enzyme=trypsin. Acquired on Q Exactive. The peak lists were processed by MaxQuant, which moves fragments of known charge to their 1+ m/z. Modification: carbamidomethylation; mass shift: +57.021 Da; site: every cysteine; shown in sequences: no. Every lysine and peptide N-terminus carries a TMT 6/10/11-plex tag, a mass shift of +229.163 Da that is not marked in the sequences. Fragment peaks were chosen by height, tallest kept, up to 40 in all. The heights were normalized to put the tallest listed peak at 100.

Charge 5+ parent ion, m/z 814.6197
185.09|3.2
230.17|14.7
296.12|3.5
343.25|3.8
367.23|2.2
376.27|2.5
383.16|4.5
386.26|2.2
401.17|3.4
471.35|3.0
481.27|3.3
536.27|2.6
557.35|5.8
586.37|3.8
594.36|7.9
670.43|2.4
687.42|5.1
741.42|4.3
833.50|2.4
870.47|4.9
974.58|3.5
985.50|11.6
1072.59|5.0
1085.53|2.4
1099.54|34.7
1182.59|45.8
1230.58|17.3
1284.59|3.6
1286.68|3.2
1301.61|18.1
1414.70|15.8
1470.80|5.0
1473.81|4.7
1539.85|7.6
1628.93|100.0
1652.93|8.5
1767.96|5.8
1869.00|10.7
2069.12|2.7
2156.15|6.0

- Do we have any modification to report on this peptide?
  Nope.

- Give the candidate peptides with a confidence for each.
  1. HNLFEDNMALPSESVSSLTDLKPPTGSNQASPAR (99%)

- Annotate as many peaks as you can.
  internal PS (185.09), cleaved tag (230.17), b1 (367.23), internal PSES (401.17), internal LK (471.35), b2 (481.27), internal DLK (586.37), b3 (594.36), internal TDLK (687.42), b4 (741.42), b5 (870.47), b6 (985.50), y11 (1085.53), b7 (1099.54), y12 (1182.59), b8 (1230.58), b9-NH3 (1284.59), b9 (1301.61), b10 (1414.70), y13 (1539.85), y14 (1652.93), y15 (1767.96), y16 (1869.00), y18 (2069.12), y19 (2156.15)